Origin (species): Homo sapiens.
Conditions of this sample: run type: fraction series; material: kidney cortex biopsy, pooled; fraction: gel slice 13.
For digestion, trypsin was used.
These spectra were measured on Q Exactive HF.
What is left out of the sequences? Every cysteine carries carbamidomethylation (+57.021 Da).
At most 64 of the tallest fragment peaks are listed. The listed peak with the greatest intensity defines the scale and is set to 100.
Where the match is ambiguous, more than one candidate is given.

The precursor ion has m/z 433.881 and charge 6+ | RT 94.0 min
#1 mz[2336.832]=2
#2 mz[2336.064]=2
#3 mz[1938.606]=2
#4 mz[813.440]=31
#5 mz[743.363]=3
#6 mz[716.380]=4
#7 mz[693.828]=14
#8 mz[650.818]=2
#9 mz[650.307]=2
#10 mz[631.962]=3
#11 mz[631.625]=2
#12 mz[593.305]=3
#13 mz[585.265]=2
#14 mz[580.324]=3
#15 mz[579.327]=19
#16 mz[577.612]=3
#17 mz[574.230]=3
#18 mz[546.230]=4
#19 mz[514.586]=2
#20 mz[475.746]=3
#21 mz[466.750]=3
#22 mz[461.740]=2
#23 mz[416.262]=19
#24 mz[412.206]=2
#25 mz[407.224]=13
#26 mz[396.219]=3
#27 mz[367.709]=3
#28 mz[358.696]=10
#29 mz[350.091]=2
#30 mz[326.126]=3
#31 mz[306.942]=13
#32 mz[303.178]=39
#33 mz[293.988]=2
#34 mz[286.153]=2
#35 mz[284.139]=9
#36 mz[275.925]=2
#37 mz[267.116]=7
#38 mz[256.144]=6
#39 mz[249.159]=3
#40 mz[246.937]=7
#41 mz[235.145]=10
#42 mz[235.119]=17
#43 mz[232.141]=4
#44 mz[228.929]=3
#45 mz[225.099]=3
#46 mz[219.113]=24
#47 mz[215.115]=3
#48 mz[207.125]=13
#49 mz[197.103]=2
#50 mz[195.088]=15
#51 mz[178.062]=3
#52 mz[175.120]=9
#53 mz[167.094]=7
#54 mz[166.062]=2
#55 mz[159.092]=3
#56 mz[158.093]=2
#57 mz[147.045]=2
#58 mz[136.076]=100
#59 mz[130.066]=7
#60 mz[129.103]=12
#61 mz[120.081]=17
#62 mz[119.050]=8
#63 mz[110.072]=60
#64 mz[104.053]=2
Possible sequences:
#1 VYMGHGGKPWVSDFSHPHYLAGR, 0.99
Modified residues: none | Chemical formula: C120H168N34O30S | Calculated mass: 2597.2386 Da | Intensity explained: 76% | Stretches of unproven order: V1-W10, D13-S15
Labelled peaks: Imm-M (104.053) | Imm-H (110.072) | Imm-F (120.081) | Imm-Y (136.076) | y1-NH3 (158.093) | Imm-W (159.092) | int. GH-CO (167.094) | y1 (175.120) | int. GH (195.088) | int. SH-CO (197.103) | int. HP-CO (207.125) | y2-NH3 (215.115) | int. SH (225.099) | y2 (232.141) | int. HP (235.119) | a2 (235.145) | int. PW-CO (256.144) | int. PW (284.139) | y3-NH3 (286.153) | y3 (303.178) | int. MGH (326.126) | y6^2 (358.696) | y7^2 (407.224) | y4 (416.262) | y8^2 (475.746) | y5 (579.327) | int. PWVSD (585.265) | b12^2 (650.307) | y12^2 (693.828) | y6 (716.380) | y13^2 (743.363) | y7 (813.440)